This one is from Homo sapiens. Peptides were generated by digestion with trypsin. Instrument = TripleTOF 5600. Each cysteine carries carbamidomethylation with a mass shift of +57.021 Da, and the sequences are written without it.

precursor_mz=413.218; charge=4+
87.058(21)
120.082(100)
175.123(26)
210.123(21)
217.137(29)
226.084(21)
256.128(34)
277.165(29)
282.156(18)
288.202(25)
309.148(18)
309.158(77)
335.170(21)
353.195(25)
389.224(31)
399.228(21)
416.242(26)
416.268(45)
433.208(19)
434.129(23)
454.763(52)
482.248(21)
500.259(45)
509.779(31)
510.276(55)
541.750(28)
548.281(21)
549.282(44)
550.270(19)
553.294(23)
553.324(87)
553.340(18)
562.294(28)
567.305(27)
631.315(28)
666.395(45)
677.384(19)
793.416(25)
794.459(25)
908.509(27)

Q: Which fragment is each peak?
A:
288.202  y2+ +LR
416.268  y3+ +Q
553.324  y4+ +H
277.165  y4++
666.395  y5+ +L
794.459  y6+ +Q
908.509  y7+ +N
454.763  y7++
256.128  b3+ +GPT
500.259  b5+ +PF
399.228  y3-NH3+
389.224  y6-NH3++
510.276  y8-NH3++
567.305  y9-NH3++
335.170  b4-H2O+
482.248  b5-H2O+
120.082  Imm-F

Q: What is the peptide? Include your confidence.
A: GPTPFNQNQLHQLR (99%)

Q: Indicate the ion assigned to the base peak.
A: Assignment for m/z 120.082: Imm-F, i.e. the immonium ion of phenylalanine.

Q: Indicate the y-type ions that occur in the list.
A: y2, y3, y4, y5, y6 and y7.

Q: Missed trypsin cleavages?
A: No.